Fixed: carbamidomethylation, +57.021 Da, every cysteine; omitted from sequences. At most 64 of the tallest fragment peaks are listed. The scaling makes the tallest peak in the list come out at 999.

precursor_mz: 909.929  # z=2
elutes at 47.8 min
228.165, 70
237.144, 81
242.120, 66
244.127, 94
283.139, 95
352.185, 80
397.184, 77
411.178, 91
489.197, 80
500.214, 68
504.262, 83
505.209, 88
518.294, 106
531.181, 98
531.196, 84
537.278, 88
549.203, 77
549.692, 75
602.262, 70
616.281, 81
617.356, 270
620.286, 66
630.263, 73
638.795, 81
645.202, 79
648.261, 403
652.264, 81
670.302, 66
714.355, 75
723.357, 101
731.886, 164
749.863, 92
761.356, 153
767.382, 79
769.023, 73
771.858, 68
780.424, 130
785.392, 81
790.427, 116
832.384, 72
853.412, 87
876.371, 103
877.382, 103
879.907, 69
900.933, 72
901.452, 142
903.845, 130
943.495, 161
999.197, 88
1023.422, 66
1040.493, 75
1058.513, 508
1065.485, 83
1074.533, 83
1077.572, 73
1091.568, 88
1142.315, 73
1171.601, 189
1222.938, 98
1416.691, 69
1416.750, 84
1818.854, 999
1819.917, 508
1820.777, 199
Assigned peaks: 1818.85 (precursor) | 1058.51 (y8) | 648.26 (b7) | 617.36 (y5) | 1171.60 (y9) | 943.50 (y7) | 761.36 (b8) | 780.42 (y6) | 518.29 (y4) | 876.37 (b9) | 877.38 (b9 isotope) | 531.18 (b6-H2O) | 244.13 (int. SGV) | 549.20 (b6) | 1040.49 (y8-H2O) | 630.26 (b7-H2O) | 900.93 (precursor-H2O^2+)
Sequence: TGDMSGVLDYYVLTER (good)
Mods: none
Intensity explained: 44%
Bonds covered: 7 of 15
Protein match: Cytosolic protein (CCNA_01219, A0A0H3C6T2)
Position in protein: 46-61
Taxon: Caulobacter vibrioides
Order taken from the database: T1-G6, L13-R16

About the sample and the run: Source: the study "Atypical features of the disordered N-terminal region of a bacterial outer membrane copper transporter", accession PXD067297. The sample was sourced from Caulobacter vibrioides NA1000. The sample: strain: NA1000; medium: PYE. The proteins underwent trypsin digestion. Data acquired on timsTOF Pro.